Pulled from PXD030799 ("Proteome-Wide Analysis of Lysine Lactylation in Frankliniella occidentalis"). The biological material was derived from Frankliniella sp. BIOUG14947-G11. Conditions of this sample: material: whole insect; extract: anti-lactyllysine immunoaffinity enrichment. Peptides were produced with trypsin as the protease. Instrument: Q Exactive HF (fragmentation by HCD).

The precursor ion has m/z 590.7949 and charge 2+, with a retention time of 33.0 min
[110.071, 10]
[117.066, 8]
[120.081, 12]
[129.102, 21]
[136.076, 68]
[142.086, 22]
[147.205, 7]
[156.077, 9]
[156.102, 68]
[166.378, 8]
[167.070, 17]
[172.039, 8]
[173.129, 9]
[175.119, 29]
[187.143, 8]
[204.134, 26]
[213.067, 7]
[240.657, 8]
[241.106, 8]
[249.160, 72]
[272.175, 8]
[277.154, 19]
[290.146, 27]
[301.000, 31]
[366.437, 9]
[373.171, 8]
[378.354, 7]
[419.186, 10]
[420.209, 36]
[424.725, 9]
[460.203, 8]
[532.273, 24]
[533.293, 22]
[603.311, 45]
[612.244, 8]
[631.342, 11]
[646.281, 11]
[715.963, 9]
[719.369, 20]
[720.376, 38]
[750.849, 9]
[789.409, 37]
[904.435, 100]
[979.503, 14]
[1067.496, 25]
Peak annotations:
- 136.076: imm Y
- 175.119: y(1)
- 249.160: a(2)
- 277.154: b(2)
- 290.146: y(2)
- 373.171: internal DK[+58.0055]A
- 419.186: y(3)
- 532.273: y(4)
- 603.311: y(5)
- 789.409: y(6)
- 904.435: y(7)
- 1067.496: y(8)
Candidate peptides:
1) LYDK[+58.0055]ALEDR: moderate, 75%
Measured neutral mass: 1179.575 Da